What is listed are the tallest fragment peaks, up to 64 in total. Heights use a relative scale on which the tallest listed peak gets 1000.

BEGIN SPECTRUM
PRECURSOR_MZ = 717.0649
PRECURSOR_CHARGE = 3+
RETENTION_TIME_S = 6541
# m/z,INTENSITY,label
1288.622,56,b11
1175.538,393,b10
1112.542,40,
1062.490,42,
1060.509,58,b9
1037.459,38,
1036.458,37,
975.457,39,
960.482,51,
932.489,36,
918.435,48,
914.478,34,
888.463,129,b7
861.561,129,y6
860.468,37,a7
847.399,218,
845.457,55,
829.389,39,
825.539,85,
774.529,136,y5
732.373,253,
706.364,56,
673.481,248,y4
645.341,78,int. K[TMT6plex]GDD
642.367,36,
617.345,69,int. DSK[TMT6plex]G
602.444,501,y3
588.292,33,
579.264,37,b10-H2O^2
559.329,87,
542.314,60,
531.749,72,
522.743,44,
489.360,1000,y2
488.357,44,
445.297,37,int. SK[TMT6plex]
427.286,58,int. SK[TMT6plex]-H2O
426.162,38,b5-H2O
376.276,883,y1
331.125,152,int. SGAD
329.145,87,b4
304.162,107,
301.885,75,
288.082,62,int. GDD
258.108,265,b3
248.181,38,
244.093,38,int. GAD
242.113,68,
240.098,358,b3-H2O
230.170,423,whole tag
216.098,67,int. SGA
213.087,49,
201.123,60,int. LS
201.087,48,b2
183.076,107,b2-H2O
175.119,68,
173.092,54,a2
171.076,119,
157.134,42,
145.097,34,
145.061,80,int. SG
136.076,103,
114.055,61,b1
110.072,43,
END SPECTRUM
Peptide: [Acetyl]-ASGADSK[TMT6plex]GDDLSTAILK[TMT6plex] [near certain, 99%]
Chemical formula: C86[13C]8H159N21[15N]2O33; Theoretical neutral mass: 2148.1680 Da; Mass error: +2.3 ppm; Bonds covered: 13 of 16; Source protein: Transitional endoplasmic reticulum ATPase (Vcp, Q01853); Protein's organism: Mus musculus; Residues the ladder does not order: D5-K7, G8-D9

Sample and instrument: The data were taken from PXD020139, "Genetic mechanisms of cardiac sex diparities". The sample was prepared from Mus musculus. Recorded for this sample: material: heart; mixed conditions: sexes and strains or genotypes in one TMT set; fraction: 3. The digesting enzyme was trypsin. Fragmentation by HCD; spectra measured on Q Exactive HF.